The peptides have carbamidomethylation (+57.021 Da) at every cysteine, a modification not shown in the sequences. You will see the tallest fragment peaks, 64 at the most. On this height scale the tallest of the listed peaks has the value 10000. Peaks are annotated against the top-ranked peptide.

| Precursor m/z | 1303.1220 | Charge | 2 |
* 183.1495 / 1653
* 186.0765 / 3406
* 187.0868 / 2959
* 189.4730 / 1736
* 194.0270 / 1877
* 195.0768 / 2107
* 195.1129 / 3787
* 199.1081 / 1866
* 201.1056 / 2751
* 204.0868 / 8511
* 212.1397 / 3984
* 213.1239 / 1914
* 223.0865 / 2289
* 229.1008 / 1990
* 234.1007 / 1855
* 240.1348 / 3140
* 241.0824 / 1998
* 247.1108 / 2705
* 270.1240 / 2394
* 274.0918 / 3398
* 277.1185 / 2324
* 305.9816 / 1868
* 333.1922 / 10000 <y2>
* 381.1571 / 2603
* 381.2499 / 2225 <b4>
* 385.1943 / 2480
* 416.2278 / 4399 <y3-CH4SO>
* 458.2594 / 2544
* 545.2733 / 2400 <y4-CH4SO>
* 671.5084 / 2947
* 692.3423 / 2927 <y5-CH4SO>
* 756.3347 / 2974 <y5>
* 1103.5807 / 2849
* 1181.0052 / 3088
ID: GLLPMPRPEEEEVDKEFEM[+15.9949]WK (0.50); alternatively GLLPM[+15.9949]PRPEEEEVDKEFEMWK (0.05)
The site of the modification is ambiguous.
Precursor neutral mass: 2604.229 Da

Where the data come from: Conditions of this sample: organism: Vibrio anguillarum. Digestion: trypsin. The peptide ions were fragmented by HCD; the mass spectrometer was Q Exactive.